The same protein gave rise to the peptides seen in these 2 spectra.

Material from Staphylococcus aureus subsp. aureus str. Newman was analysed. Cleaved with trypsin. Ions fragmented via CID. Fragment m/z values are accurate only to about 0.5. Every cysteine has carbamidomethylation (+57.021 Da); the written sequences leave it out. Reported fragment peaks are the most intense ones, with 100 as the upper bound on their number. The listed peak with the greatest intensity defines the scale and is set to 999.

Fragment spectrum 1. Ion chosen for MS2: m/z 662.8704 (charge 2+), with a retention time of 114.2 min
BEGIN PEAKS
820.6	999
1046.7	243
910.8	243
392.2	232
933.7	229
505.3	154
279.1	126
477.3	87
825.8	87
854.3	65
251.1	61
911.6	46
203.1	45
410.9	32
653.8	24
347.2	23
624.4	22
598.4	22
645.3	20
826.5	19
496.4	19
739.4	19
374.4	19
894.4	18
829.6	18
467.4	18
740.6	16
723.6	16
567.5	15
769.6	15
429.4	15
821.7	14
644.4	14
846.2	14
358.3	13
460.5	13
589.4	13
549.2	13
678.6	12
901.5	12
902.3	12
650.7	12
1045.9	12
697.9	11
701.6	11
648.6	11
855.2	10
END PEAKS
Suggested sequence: FMILPVGATTFK
Estimated confidence: 99%
Peak identities:
- 624.4: y6
- 820.6: y8
- 410.9: y8²⁺
- 933.7: y9
- 1046.7: y10
- 279.1: b2
- 392.2: b3
- 505.3: b4
- 251.1: a2
- 477.3: a4
- 821.7: y8 isotope

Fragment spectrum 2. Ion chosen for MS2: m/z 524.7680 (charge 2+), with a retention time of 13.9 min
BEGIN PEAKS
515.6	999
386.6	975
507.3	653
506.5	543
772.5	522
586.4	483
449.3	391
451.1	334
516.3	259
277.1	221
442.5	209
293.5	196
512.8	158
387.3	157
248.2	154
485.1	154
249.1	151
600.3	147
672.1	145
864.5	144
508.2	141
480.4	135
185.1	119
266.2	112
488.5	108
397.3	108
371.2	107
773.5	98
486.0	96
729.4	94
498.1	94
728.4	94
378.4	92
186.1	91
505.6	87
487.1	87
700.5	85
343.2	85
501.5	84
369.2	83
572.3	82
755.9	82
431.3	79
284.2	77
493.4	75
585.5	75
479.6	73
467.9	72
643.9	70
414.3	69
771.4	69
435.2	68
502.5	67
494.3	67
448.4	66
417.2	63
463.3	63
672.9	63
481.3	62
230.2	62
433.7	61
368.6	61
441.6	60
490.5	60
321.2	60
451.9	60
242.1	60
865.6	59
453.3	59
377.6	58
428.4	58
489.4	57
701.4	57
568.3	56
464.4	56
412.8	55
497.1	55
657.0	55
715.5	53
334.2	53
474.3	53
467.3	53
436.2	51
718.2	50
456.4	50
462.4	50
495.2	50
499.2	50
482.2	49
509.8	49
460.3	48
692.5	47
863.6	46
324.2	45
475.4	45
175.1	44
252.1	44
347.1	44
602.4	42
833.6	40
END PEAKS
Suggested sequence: FEGEHGAK[+8.0142]R[+10.0083]
Estimated confidence: 99%
Peak identities:
- 185.1: y1
- 449.3: y4
- 586.4: y5
- 715.5: y6
- 772.5: y7
- 386.6: y7²⁺
- 451.1: y8²⁺
- 277.1: b2
- 334.2: b3
- 463.3: b4
- 600.3: b5
- 728.4: b7
- 864.5: b8
- 572.3: a5
- 515.6: p-H2O²⁺
- 773.5: y7 isotope
- 865.6: b8 isotope

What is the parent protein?
Enolase (eno, A6QF85).

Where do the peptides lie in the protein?
FMILPVGATTFK (167-178), FEGEHGAKR (261-269).

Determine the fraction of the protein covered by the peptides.
5% (21 of 434 residues).